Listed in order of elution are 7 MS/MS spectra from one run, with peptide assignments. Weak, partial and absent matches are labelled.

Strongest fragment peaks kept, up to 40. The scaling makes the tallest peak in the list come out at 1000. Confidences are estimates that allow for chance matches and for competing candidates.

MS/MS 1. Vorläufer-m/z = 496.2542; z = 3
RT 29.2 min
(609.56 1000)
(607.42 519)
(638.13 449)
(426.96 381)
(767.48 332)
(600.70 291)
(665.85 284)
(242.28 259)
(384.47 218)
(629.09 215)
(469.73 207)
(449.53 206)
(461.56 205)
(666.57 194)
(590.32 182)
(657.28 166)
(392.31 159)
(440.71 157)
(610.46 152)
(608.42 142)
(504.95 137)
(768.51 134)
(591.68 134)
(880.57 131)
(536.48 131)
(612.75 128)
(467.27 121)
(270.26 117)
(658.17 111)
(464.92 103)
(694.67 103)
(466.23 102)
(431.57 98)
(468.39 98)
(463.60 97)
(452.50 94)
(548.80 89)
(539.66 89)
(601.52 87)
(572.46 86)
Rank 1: (+57.02)-VISHASDLQSSASK 50%; VISH(+57.02)ASDLQSSASK 10%; VISHASD(+57.02)LQSSASK 5%
The peaks do not settle the modification site.
Peak annotations, taking the likeliest candidate: 242.28 is a2 | 270.26 is b2 | 384.47 is b7²⁺ | 392.31 is y4 | 440.71 is b8²⁺ | 504.95 is b9²⁺ | 590.32 is y6-NH3 | 607.42 is y6 | 608.42 is y6 13C | 609.56 is y12²⁺ | 665.85 is y13²⁺ | 767.48 is b7 | 768.51 is b7 13C | 880.57 is b8

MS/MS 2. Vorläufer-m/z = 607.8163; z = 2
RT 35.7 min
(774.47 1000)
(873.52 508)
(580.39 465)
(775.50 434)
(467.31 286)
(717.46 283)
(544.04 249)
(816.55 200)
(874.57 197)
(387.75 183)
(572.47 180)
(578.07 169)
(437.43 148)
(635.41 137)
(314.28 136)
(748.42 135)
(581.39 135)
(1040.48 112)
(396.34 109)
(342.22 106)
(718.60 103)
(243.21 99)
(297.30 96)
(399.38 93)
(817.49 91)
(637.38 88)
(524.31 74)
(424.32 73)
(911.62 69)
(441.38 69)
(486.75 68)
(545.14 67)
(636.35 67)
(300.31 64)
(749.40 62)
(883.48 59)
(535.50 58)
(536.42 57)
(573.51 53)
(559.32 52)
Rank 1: no confident match

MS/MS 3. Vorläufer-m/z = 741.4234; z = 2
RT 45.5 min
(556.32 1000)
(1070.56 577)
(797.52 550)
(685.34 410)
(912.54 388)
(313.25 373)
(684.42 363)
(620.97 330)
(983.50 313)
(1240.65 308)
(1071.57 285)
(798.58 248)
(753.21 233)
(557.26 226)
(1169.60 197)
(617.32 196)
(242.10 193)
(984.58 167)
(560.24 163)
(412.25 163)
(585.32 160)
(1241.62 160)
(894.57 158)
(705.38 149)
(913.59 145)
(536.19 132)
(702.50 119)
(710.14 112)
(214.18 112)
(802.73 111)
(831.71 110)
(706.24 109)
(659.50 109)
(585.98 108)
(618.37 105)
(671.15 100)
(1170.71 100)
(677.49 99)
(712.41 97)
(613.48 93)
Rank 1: (+57.02)-ALAVSADLKPNGIR 75%
Peak annotations: 214.18 is a2 | 242.10 is b2 | 313.25 is b3 | 412.25 is b4 | 556.32 is y5 | 557.26 is y5 13C | 585.32 is y11²⁺ | 620.97 is y12²⁺ | 677.49 is y13²⁺ | 684.42 is y6 | 685.34 is b7 | 797.52 is y7 | 798.58 is y7 13C | 894.57 is y8-H2O | 912.54 is y8 | 913.59 is y8 13C | 983.50 is y9 | 984.58 is y9 13C | 1070.56 is y10 | 1071.57 is y10 13C | 1169.60 is y11 | 1170.71 is y11 13C | 1240.65 is y12 | 1241.62 is y12 13C

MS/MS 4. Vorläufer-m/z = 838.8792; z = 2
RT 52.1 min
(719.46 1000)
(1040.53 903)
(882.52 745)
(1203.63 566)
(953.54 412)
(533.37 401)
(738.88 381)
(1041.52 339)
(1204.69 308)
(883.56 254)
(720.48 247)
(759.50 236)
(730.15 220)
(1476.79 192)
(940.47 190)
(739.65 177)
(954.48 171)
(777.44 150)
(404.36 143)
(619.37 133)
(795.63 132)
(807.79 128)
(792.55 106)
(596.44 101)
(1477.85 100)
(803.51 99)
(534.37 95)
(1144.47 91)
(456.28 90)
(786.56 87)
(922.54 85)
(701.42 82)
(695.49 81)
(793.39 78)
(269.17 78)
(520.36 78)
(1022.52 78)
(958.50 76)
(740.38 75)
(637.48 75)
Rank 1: TVSE(+57.02)YSAYWEQTR 90%
Theoretical neutral mass: 1675.7478 Da | Explained intensity: 84%
Peak annotations: 404.36 is y3 | 456.28 is b4-H2O | 533.37 is y4 | 534.37 is y4 13C | 619.37 is b5-H2O | 637.48 is b5 | 695.49 is y10²⁺ | 701.42 is y5-H2O | 719.46 is y5 | 720.48 is y5 13C | 730.15 is y11-H2O²⁺ | 738.88 is y11²⁺ | 777.44 is b7-H2O | 882.52 is y6 | 883.56 is y6 13C | 940.47 is b8-H2O | 953.54 is y7 | 954.48 is y7 13C | 958.50 is b8 | 1022.52 is y8-H2O | 1040.53 is y8 | 1041.52 is y8 13C | 1144.47 is b9 | 1203.63 is y9 | 1204.69 is y9 13C | 1476.79 is y11 | 1477.85 is y11 13C

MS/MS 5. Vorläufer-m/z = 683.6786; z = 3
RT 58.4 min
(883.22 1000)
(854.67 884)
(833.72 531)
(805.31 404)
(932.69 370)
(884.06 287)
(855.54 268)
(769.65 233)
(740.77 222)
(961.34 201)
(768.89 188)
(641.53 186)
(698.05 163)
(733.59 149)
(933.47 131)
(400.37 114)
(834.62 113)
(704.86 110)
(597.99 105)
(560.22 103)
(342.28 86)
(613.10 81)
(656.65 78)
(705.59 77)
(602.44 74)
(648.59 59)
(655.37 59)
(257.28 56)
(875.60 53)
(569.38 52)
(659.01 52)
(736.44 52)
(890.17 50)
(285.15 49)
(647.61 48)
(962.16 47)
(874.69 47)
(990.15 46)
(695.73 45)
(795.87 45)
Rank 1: AGGVVEAAISYTGD(+57.02)VSDPKR 35%; AGGVVEAAISYTGDVSD(+57.02)PKR 30%
The peaks do not settle the modification site.
Peak annotations, taking the likeliest candidate: 285.15 is b4 | 400.37 is y3 | 560.22 is b12²⁺ | 597.99 is y10²⁺ | 602.44 is y5 | 641.53 is y11²⁺ | 655.37 is b8 | 698.05 is y12²⁺ | 733.59 is y13²⁺ | 768.89 is y14²⁺ | 833.72 is y15²⁺ | 883.22 is y16²⁺ | 932.69 is y17²⁺ | 961.34 is y18²⁺

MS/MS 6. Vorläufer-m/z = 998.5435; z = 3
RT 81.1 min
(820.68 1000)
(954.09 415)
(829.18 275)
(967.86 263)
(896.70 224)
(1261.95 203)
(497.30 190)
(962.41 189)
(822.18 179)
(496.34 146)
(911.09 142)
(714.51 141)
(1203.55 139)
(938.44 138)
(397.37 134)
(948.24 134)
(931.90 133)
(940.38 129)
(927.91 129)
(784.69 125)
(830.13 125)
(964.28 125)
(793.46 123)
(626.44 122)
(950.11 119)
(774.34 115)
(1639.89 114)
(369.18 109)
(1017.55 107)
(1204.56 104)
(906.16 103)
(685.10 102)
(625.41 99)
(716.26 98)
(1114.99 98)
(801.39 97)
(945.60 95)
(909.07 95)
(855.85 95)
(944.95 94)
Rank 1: GAAATSLSAEPTPELLNAAKQIGLDEVGLR at M+1 30%; LAESSTLFSQISLNPQKVTNTPPPKPAK 20%
More than one peptide fits the precursor and some of the fragments.
Peak annotations, taking the likeliest candidate: 801.39 is y7 | 855.85 is y16²⁺ | 911.09 is y17-H2O²⁺ | 931.90 is y27³⁺ | 938.44 is b11-H2O or b20-H2O²⁺

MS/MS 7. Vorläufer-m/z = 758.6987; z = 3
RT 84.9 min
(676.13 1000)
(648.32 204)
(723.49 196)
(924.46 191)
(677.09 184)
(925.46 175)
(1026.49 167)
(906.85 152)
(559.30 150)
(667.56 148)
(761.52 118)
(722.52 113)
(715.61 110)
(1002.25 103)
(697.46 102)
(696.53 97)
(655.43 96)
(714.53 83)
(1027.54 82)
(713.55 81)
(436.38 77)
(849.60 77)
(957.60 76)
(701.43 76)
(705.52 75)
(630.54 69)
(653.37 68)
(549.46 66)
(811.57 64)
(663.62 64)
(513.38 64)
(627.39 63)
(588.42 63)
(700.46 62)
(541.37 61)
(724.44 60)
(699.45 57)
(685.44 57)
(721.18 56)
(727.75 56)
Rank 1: (+57.02)-DVM(+15.99)SAALYPQVTNDFLNFR 60%; D(+57.02)VM(+15.99)SAALYPQVTNDFLNFR 15%
The peaks do not settle the modification site.
Peak annotations, taking the likeliest candidate: 436.38 is y3 | 549.46 is y4 | 559.30 is b5-H2O | 627.39 is y10²⁺ | 648.32 is b6 | 676.13 is y11²⁺ | 696.53 is y5 | 723.49 is b13-H2O²⁺ | 761.52 is b7 | 811.57 is y6 | 849.60 is y14²⁺ | 924.46 is b8 | 1002.25 is y17²⁺ | 1026.49 is y8 | 1027.54 is y8 13C

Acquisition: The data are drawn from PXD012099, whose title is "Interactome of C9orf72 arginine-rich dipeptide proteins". Sample from Drosophila melanogaster. Digestion protease: trypsin. MS instrument: LTQ Orbitrap Velos | fragmentation: CID. Low-resolution MS/MS; allow 0.5 m/z on fragment masses.